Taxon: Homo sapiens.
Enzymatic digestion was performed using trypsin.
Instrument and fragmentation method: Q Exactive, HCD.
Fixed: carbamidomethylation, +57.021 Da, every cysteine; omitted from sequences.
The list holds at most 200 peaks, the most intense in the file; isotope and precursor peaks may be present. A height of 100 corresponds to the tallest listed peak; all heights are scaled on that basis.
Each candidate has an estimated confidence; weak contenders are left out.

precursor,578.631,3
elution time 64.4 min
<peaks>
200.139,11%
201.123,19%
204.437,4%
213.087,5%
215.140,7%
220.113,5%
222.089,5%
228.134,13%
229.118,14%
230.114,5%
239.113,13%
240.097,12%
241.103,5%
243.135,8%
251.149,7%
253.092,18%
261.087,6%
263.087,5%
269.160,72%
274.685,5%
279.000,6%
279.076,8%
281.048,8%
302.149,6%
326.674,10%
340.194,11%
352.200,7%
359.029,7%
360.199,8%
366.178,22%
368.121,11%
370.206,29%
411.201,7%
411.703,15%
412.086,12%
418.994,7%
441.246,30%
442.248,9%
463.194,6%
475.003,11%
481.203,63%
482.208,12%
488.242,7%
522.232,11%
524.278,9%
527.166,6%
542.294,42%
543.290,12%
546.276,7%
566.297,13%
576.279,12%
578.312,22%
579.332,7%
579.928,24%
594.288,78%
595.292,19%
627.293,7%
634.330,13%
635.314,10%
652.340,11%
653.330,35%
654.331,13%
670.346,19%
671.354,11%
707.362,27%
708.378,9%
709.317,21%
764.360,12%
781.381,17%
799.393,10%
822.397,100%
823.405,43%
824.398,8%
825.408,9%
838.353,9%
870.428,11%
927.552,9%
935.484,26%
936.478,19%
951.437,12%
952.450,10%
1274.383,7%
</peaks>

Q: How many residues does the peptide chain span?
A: 15 residues long.

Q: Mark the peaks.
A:
822.397 → b7+
594.288 → b5+
269.160 → y2+
481.203 → b4+
823.405 → b7+ isotope
542.294 → y5+
653.330 → y6-NH3+
441.246 → y4+
370.206 → y3+
707.362 → b6+
935.484 → b8+
366.178 → b3+
201.123 → a2+
595.292 → b5+ isotope
670.346 → y6+
253.092 → DH internal
781.381 → y7-H2O+
411.703 → b7++
229.118 → b2+
239.113 → TH internal
654.331 → y6-NH3+ isotope
482.208 → b4+ isotope
576.279 → b5-H2O+
368.121 → DHD internal
671.354 → y6+ isotope
652.340 → y6-H2O+
799.393 → y7+
326.674 → y6-H2O++
442.248 → y4+ isotope
524.278 → y5-H2O+
243.135 → LE internal
215.140 → LE-CO internal
411.201 → TATH internal
251.149 → y2-H2O+
352.200 → y3-H2O+
463.194 → b4-H2O+
230.114 → QT internal
241.103 → b4++

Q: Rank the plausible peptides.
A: LDHDIIDLEQTATHL (0.99)

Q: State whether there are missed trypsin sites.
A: None were missed.

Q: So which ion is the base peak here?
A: Ion b7+ is the peak at m/z 822.397: the first 7 residues (LDHDIID), charge 1+.